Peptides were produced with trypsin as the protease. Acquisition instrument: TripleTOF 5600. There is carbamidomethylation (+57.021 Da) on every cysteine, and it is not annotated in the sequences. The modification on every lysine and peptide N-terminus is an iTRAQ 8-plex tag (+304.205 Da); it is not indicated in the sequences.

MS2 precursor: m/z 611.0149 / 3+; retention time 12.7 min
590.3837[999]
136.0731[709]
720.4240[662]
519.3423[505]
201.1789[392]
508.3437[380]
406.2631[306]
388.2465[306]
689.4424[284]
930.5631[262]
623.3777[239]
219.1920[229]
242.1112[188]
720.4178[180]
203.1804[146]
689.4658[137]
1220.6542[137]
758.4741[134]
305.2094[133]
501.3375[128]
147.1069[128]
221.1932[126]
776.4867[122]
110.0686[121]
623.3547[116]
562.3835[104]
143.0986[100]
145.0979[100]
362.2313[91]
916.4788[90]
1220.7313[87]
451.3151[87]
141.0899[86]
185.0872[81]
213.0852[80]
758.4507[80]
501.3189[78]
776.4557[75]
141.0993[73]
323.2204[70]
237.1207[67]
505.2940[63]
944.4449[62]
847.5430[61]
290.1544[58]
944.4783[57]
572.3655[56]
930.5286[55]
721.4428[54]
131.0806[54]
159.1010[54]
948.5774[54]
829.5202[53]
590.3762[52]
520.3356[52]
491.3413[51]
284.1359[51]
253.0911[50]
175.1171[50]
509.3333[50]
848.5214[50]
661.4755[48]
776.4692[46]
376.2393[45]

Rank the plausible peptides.
TLAVSATYPDGK
Reliability: 99%
Alternatives: none

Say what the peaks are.
y1 = 451.32; y2 = 508.34; y3 = 623.38; y4 = 720.42; b1 = 406.26; b2 = 519.34; b3 = 590.38; b4 = 689.44; b5 = 776.49; b7 = 948.58; b2-H2O = 501.34; b3-H2O = 572.37; b5-H2O = 758.47; b6-H2O = 829.52; b7-H2O = 930.56; a2 = 491.34; a3 = 562.38; immonium Y = 136.07

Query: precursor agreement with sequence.
The theoretical value, m/z 611.0189, yields a relative error of -6.5 ppm.

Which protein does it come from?
Lectin (Ahy_B09g098987, A0A444XSL0), residues 200 to 211.